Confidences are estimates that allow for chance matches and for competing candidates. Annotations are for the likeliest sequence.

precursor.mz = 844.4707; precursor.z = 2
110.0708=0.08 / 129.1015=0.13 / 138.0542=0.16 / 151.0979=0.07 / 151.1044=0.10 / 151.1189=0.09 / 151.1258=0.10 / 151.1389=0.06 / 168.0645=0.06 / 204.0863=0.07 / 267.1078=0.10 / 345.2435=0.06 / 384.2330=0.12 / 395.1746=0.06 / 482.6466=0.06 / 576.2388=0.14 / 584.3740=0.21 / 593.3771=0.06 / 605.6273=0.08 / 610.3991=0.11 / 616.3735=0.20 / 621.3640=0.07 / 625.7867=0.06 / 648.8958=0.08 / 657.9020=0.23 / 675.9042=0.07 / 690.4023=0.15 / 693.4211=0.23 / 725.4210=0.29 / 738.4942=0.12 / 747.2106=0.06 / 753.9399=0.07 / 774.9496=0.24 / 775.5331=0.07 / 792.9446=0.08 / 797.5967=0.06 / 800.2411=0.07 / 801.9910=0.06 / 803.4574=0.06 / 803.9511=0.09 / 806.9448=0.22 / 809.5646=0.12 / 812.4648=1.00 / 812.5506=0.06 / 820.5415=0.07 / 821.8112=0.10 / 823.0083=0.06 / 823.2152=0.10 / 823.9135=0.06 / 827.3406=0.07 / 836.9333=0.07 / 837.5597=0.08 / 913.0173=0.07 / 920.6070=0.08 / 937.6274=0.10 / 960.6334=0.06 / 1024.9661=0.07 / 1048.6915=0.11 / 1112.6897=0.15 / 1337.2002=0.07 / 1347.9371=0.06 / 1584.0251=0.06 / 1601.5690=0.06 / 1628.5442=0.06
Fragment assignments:
576.2388 y(5)+
384.2330 b(3)+ +INR
610.3991 b(5)+ +II
738.4942 b(6)+ +K
837.5597 b(7)+ +V
1112.6897 b(9)+ +M[Oxidation]K
725.4210 b(12)++ +HEA
806.9448 b(13)++ +Y
593.3771 b(5)-NH3+
820.5415 b(7)-NH3+
1048.6915 b(9)-CH4SO+
616.3735 b(10)-H2O++
809.5646 a(7)+
812.4648 prec-CH4SO++
110.0708 H immonium
Proposed peptide: INRIIKVM[Oxidation]KHEAYG (confidence 99%)
PTMs: oxidation on M8; Chemical formula: C75H126N22O20S; Theoretical neutral mass: 1686.9239 Da; Intensity explained: 40%; Species: Homo sapiens

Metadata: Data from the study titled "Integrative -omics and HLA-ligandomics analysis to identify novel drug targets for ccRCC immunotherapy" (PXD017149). The sample material stems from Homo sapiens. Experimental condition: material: tumor tissue; clinical group: clear cell renal cell carcinoma; extract: HLA class II peptides (Tü39 and L243 immunoprecipitation). The samples were not digested with a protease. Precursors were fragmented using HCD; instrument: LTQ Orbitrap.